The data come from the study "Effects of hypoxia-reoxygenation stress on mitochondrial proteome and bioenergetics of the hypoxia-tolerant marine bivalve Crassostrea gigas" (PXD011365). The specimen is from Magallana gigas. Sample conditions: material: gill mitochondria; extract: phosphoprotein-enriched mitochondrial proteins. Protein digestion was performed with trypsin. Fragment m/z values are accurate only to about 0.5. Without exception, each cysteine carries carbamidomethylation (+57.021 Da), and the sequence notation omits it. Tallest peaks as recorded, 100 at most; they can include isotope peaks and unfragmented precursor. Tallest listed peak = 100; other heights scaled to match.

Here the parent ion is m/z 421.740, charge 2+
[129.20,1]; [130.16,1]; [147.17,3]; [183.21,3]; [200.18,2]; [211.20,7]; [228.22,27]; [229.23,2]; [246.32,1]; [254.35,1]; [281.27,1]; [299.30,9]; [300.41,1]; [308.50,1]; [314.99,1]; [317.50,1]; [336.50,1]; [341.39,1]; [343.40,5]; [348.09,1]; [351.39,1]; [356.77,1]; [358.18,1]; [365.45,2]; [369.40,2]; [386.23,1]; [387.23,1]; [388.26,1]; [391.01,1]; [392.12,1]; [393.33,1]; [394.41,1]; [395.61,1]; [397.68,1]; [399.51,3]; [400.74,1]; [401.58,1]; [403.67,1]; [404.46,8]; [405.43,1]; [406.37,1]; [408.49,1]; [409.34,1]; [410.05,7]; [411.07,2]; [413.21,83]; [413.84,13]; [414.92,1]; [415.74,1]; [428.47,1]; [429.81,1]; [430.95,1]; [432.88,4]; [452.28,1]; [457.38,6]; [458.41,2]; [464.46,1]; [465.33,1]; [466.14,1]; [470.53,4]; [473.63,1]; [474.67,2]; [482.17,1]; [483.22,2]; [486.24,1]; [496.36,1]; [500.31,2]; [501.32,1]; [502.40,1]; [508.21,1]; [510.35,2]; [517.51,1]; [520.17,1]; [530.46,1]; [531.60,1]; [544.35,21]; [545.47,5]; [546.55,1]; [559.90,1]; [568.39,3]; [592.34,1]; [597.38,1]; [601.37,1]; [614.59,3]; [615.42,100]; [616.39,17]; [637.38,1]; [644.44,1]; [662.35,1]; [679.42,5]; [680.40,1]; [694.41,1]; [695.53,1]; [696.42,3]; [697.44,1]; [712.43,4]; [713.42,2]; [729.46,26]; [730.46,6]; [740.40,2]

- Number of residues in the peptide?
  It contains 8 residues.

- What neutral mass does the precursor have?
  Neutral mass: 841.465 Da; formula: (m/z − 1.00728) × 2.

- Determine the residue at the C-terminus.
  It is lysine (K).

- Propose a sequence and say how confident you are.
  - INASNPVK (prob. 99%)

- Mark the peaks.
  147.17 y1, 343.40 y3, 457.38 y4, 544.35 y5, 615.42 y6, 729.46 y7, 365.45 y7^2, 228.22 b2, 299.30 b3, 500.31 b5, 696.42 b7, 712.43 y7-NH3, 211.20 b2-NH3, 679.42 b7-NH3, 413.21 p-H2O^2, 458.41 y4 M+1, 501.32 b5 M+1, 545.47 y5 M+1, 616.39 y6 M+1, 680.40 b7-NH3 M+1, 697.44 b7 M+1, 713.42 y7-NH3 M+1, 730.46 y7 M+1

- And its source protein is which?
  Ras-related protein Rab-1A (CGI_10027566, K1R150), residues 192 to 199; number of other genes with the same peptide: 2.

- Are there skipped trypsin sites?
  Missed sites: 0.

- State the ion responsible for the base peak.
  You are looking at y6 at m/z 615.42, which corresponds to the last 6 residues (ASNPVK), charge 1+.

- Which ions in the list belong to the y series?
  y1, y3, y4, y5, y6 and y7.